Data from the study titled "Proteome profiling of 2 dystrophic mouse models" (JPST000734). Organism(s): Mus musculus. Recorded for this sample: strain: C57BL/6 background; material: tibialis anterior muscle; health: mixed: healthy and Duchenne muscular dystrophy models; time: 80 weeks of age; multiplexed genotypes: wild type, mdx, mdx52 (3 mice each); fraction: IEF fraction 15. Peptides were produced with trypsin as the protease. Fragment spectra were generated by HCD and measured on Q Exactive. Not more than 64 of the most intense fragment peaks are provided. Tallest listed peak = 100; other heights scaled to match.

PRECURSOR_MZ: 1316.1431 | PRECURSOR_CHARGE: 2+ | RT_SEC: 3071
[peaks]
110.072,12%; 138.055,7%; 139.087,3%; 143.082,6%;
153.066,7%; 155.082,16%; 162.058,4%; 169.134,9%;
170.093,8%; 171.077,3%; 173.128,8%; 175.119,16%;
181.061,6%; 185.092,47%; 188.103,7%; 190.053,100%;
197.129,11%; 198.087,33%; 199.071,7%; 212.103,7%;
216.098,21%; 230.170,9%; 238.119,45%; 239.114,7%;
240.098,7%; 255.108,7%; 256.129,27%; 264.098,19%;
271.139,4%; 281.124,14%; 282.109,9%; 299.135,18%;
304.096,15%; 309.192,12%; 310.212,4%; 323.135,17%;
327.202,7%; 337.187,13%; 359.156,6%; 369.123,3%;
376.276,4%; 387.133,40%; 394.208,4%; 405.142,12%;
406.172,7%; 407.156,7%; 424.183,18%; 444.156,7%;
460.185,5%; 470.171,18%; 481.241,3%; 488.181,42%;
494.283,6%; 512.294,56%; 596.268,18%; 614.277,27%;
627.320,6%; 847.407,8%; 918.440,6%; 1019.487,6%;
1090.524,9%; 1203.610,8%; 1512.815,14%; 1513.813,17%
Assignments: 175.119 (y1), 512.294 (y4), 627.320 (y5), 847.407 (y7), 918.440 (y8), 1019.487 (y9), 1090.524 (y10), 1203.610 (y11), 1512.815 (y14), 190.053 (b1), 304.096 (b2), 405.142 (b3), 494.283 (y4-H2O), 240.098 (b2-CH4SO), 387.133 (b3-H2O), 488.181 (b4-H2O), 596.268 (b6-CH4SO), 162.058 (a1), 238.119 (int(TPG-H2O)), 256.129 (int(TPG)), 310.212 (int(PVI)), 359.156 (int(VGSD)), 407.156 (int(AGYD)), 110.072 (imm(H)), 1513.813 (y14 13C)
Top candidate: (ac)-M(ox)NTTPGTVGSDPVILATAGYDHTVR
ID confidence: very strong
Modifications: acetylation on the N-terminus and oxidation on M1
Chemical formula: C112H179N31O40S
Calculated mass: 2630.2646 Da
Protein: Target of rapamycin complex subunit LST8 (Mlst8, Q9DCJ1)
Position in protein: 1-25
Precursor neutral mass: 2630.272 Da